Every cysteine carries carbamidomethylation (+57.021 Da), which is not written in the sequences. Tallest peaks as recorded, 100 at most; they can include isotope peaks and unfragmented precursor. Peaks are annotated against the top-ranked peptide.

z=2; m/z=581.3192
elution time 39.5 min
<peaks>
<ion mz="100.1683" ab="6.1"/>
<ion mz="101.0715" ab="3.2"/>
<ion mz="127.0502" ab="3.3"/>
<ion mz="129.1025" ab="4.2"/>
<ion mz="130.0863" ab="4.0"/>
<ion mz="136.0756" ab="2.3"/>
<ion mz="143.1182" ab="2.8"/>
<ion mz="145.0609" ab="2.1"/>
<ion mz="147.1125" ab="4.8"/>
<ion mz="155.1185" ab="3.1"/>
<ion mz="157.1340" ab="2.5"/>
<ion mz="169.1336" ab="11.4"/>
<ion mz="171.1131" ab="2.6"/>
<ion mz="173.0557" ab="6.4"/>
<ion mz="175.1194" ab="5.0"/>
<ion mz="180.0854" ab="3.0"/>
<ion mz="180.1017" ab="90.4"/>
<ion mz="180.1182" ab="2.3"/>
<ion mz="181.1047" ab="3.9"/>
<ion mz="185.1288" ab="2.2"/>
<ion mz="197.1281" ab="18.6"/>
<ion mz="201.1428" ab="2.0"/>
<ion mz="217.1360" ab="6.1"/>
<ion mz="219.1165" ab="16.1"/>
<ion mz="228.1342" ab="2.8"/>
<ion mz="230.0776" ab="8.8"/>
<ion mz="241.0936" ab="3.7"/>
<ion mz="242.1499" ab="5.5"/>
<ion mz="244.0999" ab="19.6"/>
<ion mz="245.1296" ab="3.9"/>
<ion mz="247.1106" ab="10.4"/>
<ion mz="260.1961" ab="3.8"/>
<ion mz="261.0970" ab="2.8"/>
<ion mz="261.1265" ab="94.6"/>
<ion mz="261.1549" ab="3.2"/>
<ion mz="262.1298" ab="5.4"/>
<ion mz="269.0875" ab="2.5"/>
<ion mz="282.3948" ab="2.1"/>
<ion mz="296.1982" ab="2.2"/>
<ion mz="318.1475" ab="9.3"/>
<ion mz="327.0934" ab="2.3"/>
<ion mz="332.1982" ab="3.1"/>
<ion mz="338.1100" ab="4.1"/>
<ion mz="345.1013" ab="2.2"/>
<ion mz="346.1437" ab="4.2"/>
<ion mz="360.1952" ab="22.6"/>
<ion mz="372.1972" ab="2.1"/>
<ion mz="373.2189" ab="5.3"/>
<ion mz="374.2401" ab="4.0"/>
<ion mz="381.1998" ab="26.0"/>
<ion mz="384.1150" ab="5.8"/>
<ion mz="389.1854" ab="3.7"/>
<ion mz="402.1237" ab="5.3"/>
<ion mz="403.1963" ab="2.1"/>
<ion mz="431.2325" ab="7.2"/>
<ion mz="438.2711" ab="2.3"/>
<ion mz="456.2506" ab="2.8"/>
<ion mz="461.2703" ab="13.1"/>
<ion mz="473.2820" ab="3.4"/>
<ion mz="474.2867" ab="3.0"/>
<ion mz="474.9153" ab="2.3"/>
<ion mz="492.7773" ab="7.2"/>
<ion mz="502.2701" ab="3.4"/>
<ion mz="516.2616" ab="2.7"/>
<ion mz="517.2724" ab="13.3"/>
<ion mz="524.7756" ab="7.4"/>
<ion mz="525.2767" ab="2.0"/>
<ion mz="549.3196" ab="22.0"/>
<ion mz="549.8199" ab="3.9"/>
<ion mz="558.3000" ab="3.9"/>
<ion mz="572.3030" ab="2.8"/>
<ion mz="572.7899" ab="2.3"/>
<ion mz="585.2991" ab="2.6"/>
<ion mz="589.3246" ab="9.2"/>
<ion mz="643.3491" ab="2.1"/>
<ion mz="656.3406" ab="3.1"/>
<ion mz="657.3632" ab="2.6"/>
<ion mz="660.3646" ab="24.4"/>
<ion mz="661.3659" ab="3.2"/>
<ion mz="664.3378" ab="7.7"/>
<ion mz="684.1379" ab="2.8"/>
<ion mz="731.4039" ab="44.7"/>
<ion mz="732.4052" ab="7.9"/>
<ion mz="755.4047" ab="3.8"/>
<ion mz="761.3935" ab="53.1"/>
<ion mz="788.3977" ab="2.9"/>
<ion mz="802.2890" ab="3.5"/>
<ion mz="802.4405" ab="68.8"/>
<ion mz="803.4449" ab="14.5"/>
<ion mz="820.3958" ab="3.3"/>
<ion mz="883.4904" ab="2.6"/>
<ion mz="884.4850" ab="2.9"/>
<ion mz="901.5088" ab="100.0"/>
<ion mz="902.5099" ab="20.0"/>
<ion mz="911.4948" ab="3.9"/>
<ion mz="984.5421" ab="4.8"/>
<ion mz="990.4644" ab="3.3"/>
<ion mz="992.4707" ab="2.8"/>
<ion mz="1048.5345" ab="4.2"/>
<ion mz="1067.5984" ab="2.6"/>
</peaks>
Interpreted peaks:
* 147.1125 = y1
* 260.1961 = y2
* 374.2401 = y3
* 461.2703 = y4
* 589.3246 = y5
* 660.3646 = y6
* 731.4039 = y7
* 802.4405 = y8
* 901.5088 = y9
* 1048.5345 = y10
* 524.7756 = y10^2
* 261.1265 = b2
* 360.1952 = b3
* 431.2325 = b4
* 502.2701 = b5
* 788.3977 = b8
* 129.1025 = y1-H2O
* 130.0863 = y1-NH3
* 883.4904 = y9-H2O
* 884.4850 = y9-NH3
* 984.5421 = y10-CH4SO
* 492.7773 = y10-CH4SO^2
* 516.2616 = y10-NH3^2
* 197.1281 = b2-CH4SO
* 296.1982 = b3-CH4SO
* 438.2711 = b5-CH4SO
* 332.1982 = a3
* 549.3196 = p-CH4SO^2
* 143.1182 = VA-CO internal
* 171.1131 = VA internal
* 219.1165 = M(+15.99)V-CO internal
* 228.1342 = NL internal
* 242.1499 = VAA internal
* 247.1106 = M(+15.99)V internal
* 318.1475 = M(+15.99)VA internal
* 389.1854 = M(+15.99)VAA internal
* 101.0715 = imm(Q)
* 262.1298 = b2+i
* 525.2767 = y10^2+i
* 549.8199 = p-CH4SO^2+i
* 661.3659 = y6+i
* 732.4052 = y7+i
* 803.4449 = y8+i
* 902.5099 = y9+i
Proposed sequence: IM(+15.99)VAAAQSNLK
Probability correct: 99%
Modifications: oxidation on M2
Mass error: +1.3 ppm
Backbone bonds with an ion: 10 of 10
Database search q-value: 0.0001
Protein's organism: Marchantia polymorpha
Residues the ladder does not order: none

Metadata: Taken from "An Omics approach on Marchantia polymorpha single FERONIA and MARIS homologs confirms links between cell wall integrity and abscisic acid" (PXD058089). Sample source (organism): Marchantia polymorpha. The sample: run type: fraction series; material: thallus with rhizoids; pooled conditions: Tak-1, Tak-2, Mpfer-1, Mpmri-1; extract: strong cation exchange fractionation; fraction: SCX fraction 5. Proteins were proteolysed with trypsin. The measurements used Q Exactive Plus as the mass spectrometer and HCD for fragmentation.